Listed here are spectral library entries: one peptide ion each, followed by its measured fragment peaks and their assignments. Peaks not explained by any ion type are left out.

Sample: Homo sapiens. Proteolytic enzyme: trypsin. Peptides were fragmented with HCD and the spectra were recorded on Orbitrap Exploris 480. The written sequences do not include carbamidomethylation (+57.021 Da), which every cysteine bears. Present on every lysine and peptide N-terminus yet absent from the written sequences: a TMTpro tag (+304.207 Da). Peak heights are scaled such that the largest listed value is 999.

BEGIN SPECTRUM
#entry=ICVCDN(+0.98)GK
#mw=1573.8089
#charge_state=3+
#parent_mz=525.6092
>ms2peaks
578.328|999 [b2]
418.298|710 [b1]
508.340|443 [y2]
451.319|354 [y1]
623.367|349 [y3]
738.394|341 [y4]
677.396|310 [b3]
305.214|229 [cleaved tag]
649.402|170 [a3]
390.303|120 [a1]
550.334|97 [a2]
276.064|93 [internal-CD]
720.383|79 [y4-H2O]
232.111|65 [internal-CV-CO]
898.427|57 [y5]
605.357|51 [y3-H2O]
226.163|40 [y1++]
880.415|32 [y5-H2O]
254.674|29 [y2++]
837.426|28 [b4]
809.431|27 [a4]
606.339|27 [y3-NH3]
952.454|26 [b5]
145.061|22 [internal-N(+0.98)G-CO]
260.106|20 [internal-CV]
173.056|19 [internal-N(+0.98)G]
248.070|18 [internal-CD-CO]
END SPECTRUM
Estimated confidence: confident

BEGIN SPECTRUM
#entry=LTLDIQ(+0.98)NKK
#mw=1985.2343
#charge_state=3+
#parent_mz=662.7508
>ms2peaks
305.214|999 [cleaved tag]
451.319|946 [y1]
418.298|729 [b1]
747.456|645 [b4]
784.978|280 [y8++]
390.303|280 [a1]
519.345|278 [b2]
620.398|228 [y5++]
989.582|226 [b6]
860.539|190 [b5]
1126.705|152 [y4]
1103.629|112 [b7]
632.431|109 [b3]
1354.816|108 [y6]
997.664|102 [y3]
768.463|97 [b8++]
734.455|81 [y7++]
END SPECTRUM
Estimated confidence: confident